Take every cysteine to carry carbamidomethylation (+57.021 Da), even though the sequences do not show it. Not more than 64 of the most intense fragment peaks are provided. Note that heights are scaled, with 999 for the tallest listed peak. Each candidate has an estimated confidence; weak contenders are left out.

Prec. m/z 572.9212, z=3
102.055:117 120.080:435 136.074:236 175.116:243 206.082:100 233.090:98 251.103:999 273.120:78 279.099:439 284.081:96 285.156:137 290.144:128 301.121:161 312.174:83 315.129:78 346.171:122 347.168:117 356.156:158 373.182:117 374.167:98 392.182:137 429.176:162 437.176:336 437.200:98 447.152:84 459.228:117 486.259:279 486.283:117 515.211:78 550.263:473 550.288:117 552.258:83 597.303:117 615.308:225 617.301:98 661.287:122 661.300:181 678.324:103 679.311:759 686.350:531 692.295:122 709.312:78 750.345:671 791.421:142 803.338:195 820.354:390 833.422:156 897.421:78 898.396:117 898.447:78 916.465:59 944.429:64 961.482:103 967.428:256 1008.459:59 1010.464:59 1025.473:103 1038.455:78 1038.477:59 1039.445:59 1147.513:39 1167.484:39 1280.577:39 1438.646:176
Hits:
* DYINGEQFAELM[Oxidation]DR, probability 99%
PTMs: oxidation on M12 | Elemental formula: C73H109N19O27S | Calculated monoisotopic mass: 1715.7461 Da | Precursor error: -2.5 ppm | Share of listed intensity explained: 71% | Bond coverage: 10 of 13 | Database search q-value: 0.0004 | Observed mass: 1715.742 Da
Assigned peaks:
175.116: y1
290.144: y2
437.176: y3
550.263: y4
679.311: y5
750.345: y6
897.421: y7
1025.473: y8
1438.646: y12
279.099: b2
392.182: b3
692.295: b6
820.354: b7
967.428: b8
1038.455: b9
1167.484: b10
1280.577: b11
273.120: y2-17
373.182: y3-64
615.308: y5-64
661.300: y5-18
686.350: y6-64
833.422: y7-64
1008.459: y8-17
374.167: b3-18
251.103: a2
1010.464: a9
285.156: internal ING
315.129: internal GEQ
429.176: internal NGEQ
102.055: immonium E
120.080: immonium F
136.074: immonium Y

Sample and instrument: The study checks expression of a recombinant fusion protein (MPB70 C-terminal region with the SARS-CoV-2 spike receptor-binding domain) in Mycobacterium bovis BCG. Culture filtrate and cell lysate of parental BCG and recombinant BCG 70C-RBD were separated by SDS-PAGE, and bands near 40 and 60 kDa were analysed by LC-MS/MS. Conditions of this sample: organism: Mycobacterium bovis BCG; medium: Sauton medium; extract: SDS-PAGE gel band, in-gel trypsin digest. The peptides come from proteins digested with trypsin. The peptides were measured on TripleTOF 5600.